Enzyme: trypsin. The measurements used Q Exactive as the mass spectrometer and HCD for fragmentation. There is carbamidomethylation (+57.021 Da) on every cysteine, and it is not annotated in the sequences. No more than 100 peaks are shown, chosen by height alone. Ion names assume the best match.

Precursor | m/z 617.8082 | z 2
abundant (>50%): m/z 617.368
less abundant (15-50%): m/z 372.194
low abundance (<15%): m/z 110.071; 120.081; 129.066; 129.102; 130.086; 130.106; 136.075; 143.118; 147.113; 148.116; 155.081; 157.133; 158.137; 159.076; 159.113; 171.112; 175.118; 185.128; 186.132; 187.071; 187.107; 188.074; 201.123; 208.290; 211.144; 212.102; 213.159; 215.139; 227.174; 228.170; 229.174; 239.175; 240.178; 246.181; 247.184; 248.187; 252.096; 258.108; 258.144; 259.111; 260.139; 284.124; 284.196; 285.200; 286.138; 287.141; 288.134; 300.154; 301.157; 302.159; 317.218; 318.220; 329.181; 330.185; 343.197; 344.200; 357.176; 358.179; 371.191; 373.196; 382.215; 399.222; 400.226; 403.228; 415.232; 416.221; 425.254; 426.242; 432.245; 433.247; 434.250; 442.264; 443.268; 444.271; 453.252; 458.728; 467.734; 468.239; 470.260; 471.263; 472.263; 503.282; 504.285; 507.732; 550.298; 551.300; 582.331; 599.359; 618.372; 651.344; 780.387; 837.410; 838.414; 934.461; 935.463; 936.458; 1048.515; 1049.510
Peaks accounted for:
  175.118 y1
  403.228 y3
  550.298 y4
  651.344 y5
  780.387 y6
  837.410 y7
  934.461 y8
  467.734 y8++
  187.107 b2
  458.728 y8-H2O++
  284.124 b3-NH3
  159.113 a2
  120.081 imm. F
  468.239 y8++ 13C
  551.300 y4 13C
  838.414 y7 13C
  935.463 y8 13C
ID: SVNPGETFLDR
Estimated probability: 99%
Alternative assignments: none
Mods: none
Elemental formula: C53H83N15O19
Monoisotopic mass: 1233.5990 Da
Error: +2.3 ppm
Bonds covered: 8 of 10
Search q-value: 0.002
Termini: one end was not made by the enzyme
Residues whose order the peaks leave open: S1-V2, L9-D10